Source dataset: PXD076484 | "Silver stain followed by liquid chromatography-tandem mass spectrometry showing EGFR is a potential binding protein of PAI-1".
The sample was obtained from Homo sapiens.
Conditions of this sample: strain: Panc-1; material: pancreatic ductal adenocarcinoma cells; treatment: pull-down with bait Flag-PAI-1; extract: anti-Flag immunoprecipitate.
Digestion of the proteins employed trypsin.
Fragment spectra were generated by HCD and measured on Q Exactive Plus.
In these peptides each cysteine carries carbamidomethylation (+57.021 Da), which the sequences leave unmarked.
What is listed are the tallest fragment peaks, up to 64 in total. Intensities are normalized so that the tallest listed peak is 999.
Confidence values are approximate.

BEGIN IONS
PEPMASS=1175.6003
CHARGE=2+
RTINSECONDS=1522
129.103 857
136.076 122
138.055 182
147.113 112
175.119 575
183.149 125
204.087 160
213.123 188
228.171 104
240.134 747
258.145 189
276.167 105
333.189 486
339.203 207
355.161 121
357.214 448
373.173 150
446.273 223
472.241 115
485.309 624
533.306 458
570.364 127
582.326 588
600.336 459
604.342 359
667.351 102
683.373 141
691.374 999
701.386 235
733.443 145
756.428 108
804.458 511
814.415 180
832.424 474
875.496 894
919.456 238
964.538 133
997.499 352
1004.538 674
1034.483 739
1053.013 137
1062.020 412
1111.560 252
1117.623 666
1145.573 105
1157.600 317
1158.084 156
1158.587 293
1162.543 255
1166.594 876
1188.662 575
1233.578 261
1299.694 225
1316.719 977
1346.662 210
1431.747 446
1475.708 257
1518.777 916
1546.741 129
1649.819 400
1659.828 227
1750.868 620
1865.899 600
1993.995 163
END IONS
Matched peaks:
175.119	y1
228.171	b2
240.134	internal EK-18
258.145	internal EK
276.167	y2
333.189	y3
339.203	b3-18
355.161	internal EKD-18
357.214	b3
373.173	internal EKD
446.273	y4
472.241	internal VEKD
485.309	b4
533.306	y5
582.326	b5-18
600.336	b5
604.342	y6
683.373	b6-18
691.374	y7
701.386	b6
804.458	y8
814.415	b7-18
832.424	b7
875.496	y9
919.456	b8
997.499	y19^2+
1004.538	y10
1034.483	b9
1053.013	y20-18^2+
1062.020	y20^2+
1111.560	y21^2+
1117.623	y11
1162.543	b10
1166.594	precursor-18^2+
1188.662	y12
1233.578	b11
1299.694	y13-17
1316.719	y13
1346.662	b12
1431.747	y14
1475.708	b13
1518.777	y15
1546.741	b14
1649.819	y16
1659.828	b15
1750.868	y17
1865.899	y18
1993.995	y19
Assignment: KVEKDTMSDQALEALSASLGTR - 0.99
Modified residues: none
Monoisotopic mass: 2349.1846 Da
Precursor error: +0.6 ppm
Backbone bonds with an ion: 21 of 21
Protein match: Calpastatin (CAST, P20810)
Position in protein: 280-301
Residues the ladder does not order: none